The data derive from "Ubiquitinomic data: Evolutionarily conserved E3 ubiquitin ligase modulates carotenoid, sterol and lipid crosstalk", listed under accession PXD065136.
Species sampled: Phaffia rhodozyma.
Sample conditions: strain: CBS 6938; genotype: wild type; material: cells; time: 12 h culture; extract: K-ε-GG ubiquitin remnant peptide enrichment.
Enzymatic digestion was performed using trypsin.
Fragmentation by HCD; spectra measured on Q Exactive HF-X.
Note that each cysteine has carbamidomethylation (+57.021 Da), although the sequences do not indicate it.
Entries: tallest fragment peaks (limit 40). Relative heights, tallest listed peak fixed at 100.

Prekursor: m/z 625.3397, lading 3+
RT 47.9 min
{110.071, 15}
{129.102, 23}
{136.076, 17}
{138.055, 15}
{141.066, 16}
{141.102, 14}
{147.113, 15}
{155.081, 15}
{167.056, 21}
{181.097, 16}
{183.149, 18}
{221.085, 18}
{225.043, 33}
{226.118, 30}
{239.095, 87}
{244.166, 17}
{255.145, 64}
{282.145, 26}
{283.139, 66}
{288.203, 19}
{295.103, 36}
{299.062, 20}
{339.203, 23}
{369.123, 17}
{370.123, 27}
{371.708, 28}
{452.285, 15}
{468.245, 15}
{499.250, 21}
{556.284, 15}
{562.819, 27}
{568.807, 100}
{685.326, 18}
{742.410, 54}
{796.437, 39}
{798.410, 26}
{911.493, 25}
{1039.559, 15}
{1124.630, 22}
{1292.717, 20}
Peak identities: 147.113 -> y1, 244.166 -> y2, 742.410 -> y7, 371.708 -> y7^2, 1124.630 -> y11, 562.819 -> y11^2, 1292.717 -> y13, 796.437 -> y16^2, 283.139 -> b4, 129.102 -> y1-H2O, 255.145 -> a4, 226.118 -> internal GPA, 468.245 -> internal PAPTT, 499.250 -> internal PDASK
Sequence: GGPAPTTPAPVSVPDASKPK (very likely, 90%)
Molecular formula: C83H136N22O27 | Calculated mass: 1872.9945 Da | Backbone bonds with an ion: 6 of 19 | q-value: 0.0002 | Organism: Phaffia rhodozyma